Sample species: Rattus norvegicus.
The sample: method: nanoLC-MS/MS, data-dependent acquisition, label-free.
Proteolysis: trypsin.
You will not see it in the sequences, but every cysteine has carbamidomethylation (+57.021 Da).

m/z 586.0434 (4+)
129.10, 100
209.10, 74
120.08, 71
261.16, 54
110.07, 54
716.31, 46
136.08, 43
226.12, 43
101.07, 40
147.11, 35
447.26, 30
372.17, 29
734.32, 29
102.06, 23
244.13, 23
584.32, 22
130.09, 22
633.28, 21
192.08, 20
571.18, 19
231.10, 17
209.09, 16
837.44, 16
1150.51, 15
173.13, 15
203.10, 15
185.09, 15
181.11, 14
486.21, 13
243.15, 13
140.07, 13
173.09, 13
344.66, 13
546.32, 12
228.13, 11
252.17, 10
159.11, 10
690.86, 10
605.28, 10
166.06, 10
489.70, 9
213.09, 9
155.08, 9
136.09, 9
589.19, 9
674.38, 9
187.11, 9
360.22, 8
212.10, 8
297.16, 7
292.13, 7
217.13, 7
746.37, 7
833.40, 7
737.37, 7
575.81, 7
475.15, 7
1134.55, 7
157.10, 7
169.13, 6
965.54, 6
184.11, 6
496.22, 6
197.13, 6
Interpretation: AHYGGFTVQTEANKYQVSVNK [confident]
Modified residues: none
Chemical formula: C104H157N29O33
Backbone bonds with an ion: 16 of 20
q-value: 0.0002
From protein: Fibrinogen beta chain (Fgb, P14480)
Protein positions: 342-362
Taxon: Rattus norvegicus
Measured neutral mass: 2340.144 Da
Annotation: 129.10: y1-H2O | 209.10: b2 | 120.08: imm F | 261.16: y2 | 110.07: imm H | 716.31: b7-H2O | 136.08: imm Y | 101.07: imm Q | 147.11: y1 | 447.26: y4 | 372.17: b3 | 734.32: b7 | 102.06: imm E | 244.13: y2-NH3 | 130.09: y1-NH3 | 633.28: b6 | 231.10: internal-TE | 837.44: y7 | 203.10: internal-TE-CO | 181.11: a2 | 486.21: b5 | 243.15: y2-H2O | 546.32: y5 | 228.13: internal-VQ | 159.11: internal-VS-CO | 690.86: y12(2+) | 605.28: a6 | 213.09: internal-TE-H2O | 674.38: y6 | 187.11: internal-VS | 360.22: y3 | 292.13: internal-YQ | 746.37: y13-NH3(2+) | 833.40: b8 | 575.81: y10(2+) | 965.54: y8